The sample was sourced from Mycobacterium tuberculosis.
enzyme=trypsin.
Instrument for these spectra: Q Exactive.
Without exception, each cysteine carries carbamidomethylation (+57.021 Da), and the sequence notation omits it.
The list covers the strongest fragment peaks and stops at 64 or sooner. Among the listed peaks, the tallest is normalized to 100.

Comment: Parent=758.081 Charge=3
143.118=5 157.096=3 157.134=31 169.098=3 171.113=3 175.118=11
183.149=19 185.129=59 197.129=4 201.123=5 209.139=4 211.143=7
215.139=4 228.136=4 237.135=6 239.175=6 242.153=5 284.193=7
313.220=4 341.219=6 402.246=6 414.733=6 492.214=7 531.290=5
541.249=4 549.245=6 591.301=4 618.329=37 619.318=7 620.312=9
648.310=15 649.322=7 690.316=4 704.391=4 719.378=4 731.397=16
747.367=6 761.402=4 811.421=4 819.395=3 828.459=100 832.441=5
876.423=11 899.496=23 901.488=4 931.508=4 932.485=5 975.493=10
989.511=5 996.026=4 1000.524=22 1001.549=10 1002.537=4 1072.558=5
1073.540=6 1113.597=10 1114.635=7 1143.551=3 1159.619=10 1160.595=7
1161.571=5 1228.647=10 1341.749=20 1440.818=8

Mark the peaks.
175.118 y1 +R | 402.246 y3 +NI | 531.290 y4 +E | 618.329 y5 +S | 731.397 y6 +I | 828.459 y7 +P | 414.733 y7++ | 899.496 y8 +A | 1000.524 y9 +T | 1228.647 y11 +DI | 1341.749 y12 +L | 1440.818 y13 +V | 185.129 b2 +IA | 284.193 b3 +V | 341.219 b4 +G | 832.441 b9 | 931.508 b10 +V | 1159.619 b12 +LD | 811.421 y7-NH3 | 157.134 a2 | 143.118 int AV-CO | 157.096 int VG | 169.098 int AP | 171.113 int AV | 183.149 int PI-CO | 197.129 int IT-H2O | 201.123 int IS | 209.139 int HV-CO | 211.143 int PI | 215.139 int IT | 228.136 int NI | 237.135 int HV

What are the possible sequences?
IAVGPDAAHVLDITAPISENIR (0.99)

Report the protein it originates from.
Fructose-1,6-bisphosphatase class 2 (glpX, P9WN21), residues 152 to 173.